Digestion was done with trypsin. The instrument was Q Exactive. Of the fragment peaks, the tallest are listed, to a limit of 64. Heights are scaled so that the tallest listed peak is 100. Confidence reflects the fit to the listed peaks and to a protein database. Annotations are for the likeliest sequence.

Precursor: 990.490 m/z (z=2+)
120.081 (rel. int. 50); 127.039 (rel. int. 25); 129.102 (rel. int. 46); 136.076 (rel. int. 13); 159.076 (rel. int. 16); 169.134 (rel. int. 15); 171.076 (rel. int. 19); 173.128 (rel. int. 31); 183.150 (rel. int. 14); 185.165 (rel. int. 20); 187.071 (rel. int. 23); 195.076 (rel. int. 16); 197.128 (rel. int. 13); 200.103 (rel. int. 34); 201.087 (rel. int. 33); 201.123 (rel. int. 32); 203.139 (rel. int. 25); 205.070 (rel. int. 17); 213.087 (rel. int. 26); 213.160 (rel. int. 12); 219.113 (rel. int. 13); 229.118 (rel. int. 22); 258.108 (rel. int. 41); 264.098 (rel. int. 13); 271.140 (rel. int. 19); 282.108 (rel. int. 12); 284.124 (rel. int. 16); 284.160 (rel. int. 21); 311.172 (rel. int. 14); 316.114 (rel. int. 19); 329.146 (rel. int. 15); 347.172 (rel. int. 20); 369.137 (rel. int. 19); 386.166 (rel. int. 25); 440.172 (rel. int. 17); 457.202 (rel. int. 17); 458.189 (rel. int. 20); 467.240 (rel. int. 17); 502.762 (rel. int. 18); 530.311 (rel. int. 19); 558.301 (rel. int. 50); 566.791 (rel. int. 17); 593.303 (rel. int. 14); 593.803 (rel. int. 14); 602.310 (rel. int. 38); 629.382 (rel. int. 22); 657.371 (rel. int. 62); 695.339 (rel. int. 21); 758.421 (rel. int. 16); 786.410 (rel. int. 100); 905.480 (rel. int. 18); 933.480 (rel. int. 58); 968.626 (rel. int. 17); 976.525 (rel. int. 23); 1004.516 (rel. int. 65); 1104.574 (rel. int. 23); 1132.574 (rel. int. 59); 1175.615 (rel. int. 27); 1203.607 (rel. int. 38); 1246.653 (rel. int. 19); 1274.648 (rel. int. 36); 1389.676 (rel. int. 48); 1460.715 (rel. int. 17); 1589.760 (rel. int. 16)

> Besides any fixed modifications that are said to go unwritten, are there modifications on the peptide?
No.

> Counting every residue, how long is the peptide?
20 residues.

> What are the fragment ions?
203.14 = y2 +IA; 558.30 = b6; 657.37 = b7 +V; 786.41 = b8 +E; 933.48 = b9 +F; 1004.52 = b10 +A; 502.76 = b10^2+; 1132.57 = b11 +Q; 566.79 = b11^2+; 1203.61 = b12 +A; 602.31 = b12^2+; 1274.65 = b13 +A; 1389.68 = b14 +D; 695.34 = b14^2+; 1460.72 = b15 +A; 1589.76 = b16 +E; 593.30 = b12-H2O^2+; 758.42 = a8; 905.48 = a9; 976.53 = a10; 1104.57 = a11; 1175.62 = a12; 1246.65 = a13; 159.08 = int. GT; 173.13 = int. SI-CO; 187.07 = int. AD; 200.10 = int. AQ; 201.09 = int. AE; 201.12 = int. SI; 219.11 = int. FA; 229.12 = int. VE; 258.11 = int. AAD; 271.14 = int. AQA; 316.11 = int. DAE; 329.15 = int. AADA; 347.17 = int. FAQ; 386.17 = int. QAAD; 120.08 = imm. F; 593.80 = b12-H2O^2+ isotope

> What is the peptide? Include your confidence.
#1 SRGTGVVEFAQAADAETSIA, probability 99%

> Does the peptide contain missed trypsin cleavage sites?
The enzyme failed to cut after R2, giving a count of 1.

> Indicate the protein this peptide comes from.
RRM domain-containing protein (AA0117_g4928, A0A4Q4NKQ6, Alternaria alternata), residues 413 to 432 (other genes whose proteins hold it: 1).

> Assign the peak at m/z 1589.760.
It is b16 at m/z 1589.760: the first 16 residues (SRGTGVVEFAQAADAE), charge 1+.

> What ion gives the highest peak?
Identity of m/z 786.410: b8 - the first 8 residues (SRGTGVVE), charge 1+.